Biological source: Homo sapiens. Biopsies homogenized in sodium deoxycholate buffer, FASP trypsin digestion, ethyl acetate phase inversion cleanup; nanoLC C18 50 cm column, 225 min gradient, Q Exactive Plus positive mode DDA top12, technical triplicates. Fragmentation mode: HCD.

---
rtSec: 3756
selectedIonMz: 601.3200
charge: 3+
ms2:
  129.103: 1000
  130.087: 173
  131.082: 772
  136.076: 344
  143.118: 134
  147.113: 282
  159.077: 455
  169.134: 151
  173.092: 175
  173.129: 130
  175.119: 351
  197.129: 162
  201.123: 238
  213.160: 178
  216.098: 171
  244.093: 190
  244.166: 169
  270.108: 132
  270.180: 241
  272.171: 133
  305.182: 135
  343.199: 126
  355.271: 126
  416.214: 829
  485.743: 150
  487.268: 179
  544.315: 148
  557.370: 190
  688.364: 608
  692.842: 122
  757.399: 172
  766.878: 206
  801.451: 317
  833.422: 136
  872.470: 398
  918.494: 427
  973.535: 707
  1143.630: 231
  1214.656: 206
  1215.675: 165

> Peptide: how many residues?
Residue count: 20.

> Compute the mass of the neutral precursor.
The expression (m/z − 1.00728) × 3 evaluates to 1800.938 Da.

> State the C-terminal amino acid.
Lysine, K.

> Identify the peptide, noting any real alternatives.
SAGGESVAGITAISGKPGDK (confidence 90%)

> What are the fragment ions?
129.103 y1-H2O, 130.087 y1-NH3, 131.082 a2, 147.113 y1, 159.077 b2, 173.092 int. TA, 173.129 int. IS-CO, 201.123 int. IS, 216.098 b3, 244.093 int. GGE, 270.108 int. PGD, 343.199 int. AGIT, 416.214 y4, 487.268 y10++, 544.315 y5, 688.364 y7, 801.451 y8, 872.470 y9, 973.535 y10, 1143.630 y12, 1214.656 y13

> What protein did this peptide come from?
Calpastatin (CAST, P20810), residues 108 to 127.

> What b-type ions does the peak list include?
b2 and b3.

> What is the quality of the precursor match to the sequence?
m/z (calc) = 601.3145; error = +9.1 ppm.

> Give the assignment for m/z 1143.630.
The ion at m/z 1143.630 is y12, corresponding to the last 12 residues (GITAISGKPGDK), charge 1+.